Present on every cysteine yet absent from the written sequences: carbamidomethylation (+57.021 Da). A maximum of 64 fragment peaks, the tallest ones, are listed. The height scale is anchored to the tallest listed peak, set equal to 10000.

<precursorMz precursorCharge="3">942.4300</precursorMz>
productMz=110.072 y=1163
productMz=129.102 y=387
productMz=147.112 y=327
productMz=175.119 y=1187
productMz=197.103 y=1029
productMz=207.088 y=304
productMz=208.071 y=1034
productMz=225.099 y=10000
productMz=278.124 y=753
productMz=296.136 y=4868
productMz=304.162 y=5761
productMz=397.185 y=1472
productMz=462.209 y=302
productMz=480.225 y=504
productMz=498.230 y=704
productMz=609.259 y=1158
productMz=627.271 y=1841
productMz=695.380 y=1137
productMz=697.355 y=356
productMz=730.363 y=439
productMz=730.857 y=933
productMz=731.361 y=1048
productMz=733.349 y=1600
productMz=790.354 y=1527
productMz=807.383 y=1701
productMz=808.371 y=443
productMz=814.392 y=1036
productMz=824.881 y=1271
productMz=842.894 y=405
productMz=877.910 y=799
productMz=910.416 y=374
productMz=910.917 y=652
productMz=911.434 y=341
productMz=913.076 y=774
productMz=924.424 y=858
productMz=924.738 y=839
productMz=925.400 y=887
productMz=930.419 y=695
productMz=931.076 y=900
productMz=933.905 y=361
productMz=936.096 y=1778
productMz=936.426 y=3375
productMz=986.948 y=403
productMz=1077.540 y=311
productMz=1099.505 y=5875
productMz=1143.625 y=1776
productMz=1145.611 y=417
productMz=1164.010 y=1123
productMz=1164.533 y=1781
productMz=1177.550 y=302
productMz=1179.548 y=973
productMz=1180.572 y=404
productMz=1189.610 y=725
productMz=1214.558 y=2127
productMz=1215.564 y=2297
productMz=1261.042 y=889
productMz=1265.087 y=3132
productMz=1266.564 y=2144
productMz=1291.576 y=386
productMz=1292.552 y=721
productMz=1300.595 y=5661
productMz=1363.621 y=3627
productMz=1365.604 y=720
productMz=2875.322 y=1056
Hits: {"SHATTEPEQTEPEQREPTPYPDER via the M+1 peak": "90%"}
Mods: none
Chemical formula: C118H178N34O47
Intensity explained: 60%
Protein: Microtubule-associated protein 1A (MAP1A, P78559)
Protein's organism: Homo sapiens
Neutral mass: 2824.268 Da (M+1 peak)
Order not fixed by the main ion series: S1-H2, P7-E11, P12-D22
Ion assignments: y1 175.119 | y2 304.162 | y13++ 807.383 | y18++ 1099.505 | y19++ 1164.010 | y20++ 1214.558 | y21++ 1265.087 | y22++ 1300.595 | b2 225.099 | b3 296.136 | b4 397.185 | b5 498.230 | b6 627.271 | b22++ 1261.042 | y22-H2O++ 1291.576 | b2-H2O 207.088 | b3-H2O 278.124 | b5-H2O 480.225 | b6-H2O 609.259 | a2 197.103 | precursor-H2O+++ 936.096 | precursor-NH3+++ 936.426 | imm. H 110.072

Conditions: Sample species: Homo sapiens. The sample: material: cells; extract: HLA class I bound peptides (immunoprecipitation); fraction: SCX fraction 2. These are HCD spectra.